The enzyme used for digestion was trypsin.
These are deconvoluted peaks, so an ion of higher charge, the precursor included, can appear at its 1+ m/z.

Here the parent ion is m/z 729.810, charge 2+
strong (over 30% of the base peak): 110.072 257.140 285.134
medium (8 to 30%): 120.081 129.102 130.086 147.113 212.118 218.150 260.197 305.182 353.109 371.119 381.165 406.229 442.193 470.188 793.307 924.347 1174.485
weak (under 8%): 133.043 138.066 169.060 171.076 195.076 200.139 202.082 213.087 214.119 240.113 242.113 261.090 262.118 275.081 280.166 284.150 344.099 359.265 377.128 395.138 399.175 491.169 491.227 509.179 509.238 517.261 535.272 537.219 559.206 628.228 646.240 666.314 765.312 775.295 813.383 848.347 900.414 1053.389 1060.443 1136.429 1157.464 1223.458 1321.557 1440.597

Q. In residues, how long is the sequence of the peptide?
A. Length: 12 residues.

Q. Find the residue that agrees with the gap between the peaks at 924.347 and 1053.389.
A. The spacing of 129.042 matches glutamate (E), whose residue mass is 129.043.

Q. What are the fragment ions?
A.
immonium H	110.072
immonium F	120.081
y1-H2O	129.102
y1-NH3	130.086
immonium C(cam)	133.043
y1	147.113
y2-H2O	200.139
y2	218.150
a2	257.140
internal ME	261.090
internal FN	262.118
internal NC[+57.0215]	275.081
b2	285.134
y3	305.182
internal C[+57.0215]SF-H2O	377.128
b3-H2O	381.165
internal C[+57.0215]SF	395.138
b3	399.175
y4	406.229
y8-NH3++	442.193
internal FNC[+57.0215]S	509.179
y5-H2O	517.261
y5	535.272
b4	559.206
b5-H2O	628.228
b5	646.240
y6	666.314
a6	765.312
b6-H2O	775.295
b6	793.307
y7	813.383
y8	900.414
b7	924.347
b8	1053.389
y9	1060.443
b9-H2O	1136.429
y10-NH3	1157.464
y10	1174.485
b10-H2O	1223.458
y11	1321.557

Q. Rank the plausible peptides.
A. HFNC[+57.0215]SFMETSAK
Confidence in the match: secure, 99%

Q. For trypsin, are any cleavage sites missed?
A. Zero.